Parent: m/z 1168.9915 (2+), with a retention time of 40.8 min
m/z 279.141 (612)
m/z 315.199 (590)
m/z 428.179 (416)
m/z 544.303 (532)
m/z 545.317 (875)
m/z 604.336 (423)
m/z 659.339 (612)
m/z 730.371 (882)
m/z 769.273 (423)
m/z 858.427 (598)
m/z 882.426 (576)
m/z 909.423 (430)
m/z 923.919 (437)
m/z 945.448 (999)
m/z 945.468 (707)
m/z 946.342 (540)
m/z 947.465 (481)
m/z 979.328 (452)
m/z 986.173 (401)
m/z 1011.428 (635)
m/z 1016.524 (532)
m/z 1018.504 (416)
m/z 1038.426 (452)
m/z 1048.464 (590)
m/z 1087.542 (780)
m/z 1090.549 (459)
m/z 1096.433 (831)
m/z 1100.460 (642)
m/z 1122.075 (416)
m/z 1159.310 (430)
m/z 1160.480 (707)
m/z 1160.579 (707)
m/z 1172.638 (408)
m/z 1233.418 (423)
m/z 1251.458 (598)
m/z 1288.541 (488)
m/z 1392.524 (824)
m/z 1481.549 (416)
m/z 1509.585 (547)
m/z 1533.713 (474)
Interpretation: EDASAEDSC(pam)AEAAASGAADGATAPK
Probability correct: 90%
Mods: propionamide on C9 | Molecular formula: C91H145N27O43S | Theoretical neutral mass: 2335.9710 Da | Precursor error: -1.1 ppm | Share of listed intensity explained: 34% | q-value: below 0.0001 | Source protein: IQ motif and SEC7 domain-containing protein 3 (IQSEC3, Q9UPP2) | Protein positions: 546-570 | Protein's organism: Homo sapiens | Neutral mass: 2335.968 Da
Ion assignments:
  315.199 y3
  544.303 y6
  659.339 y7
  730.371 y8
  858.427 y10
  945.468 y11
  979.328 b9
  1011.428 y22^2
  1038.426 y23-17^2
  1087.542 y13
  1160.480 p-17^2
  1392.524 b14

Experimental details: Taxonomy: Homo sapiens. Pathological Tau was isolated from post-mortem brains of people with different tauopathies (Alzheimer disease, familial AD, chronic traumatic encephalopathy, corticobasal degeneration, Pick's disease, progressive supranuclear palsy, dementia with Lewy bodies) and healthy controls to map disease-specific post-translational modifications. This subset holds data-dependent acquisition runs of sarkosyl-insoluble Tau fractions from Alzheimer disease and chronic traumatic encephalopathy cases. Experimental condition: material: cerebral cortex; clinical group: chronic traumatic encephalopathy; extract: sarkosyl-insoluble fraction. The proteins underwent trypsin digestion. Spectra were acquired on timsTOF Pro.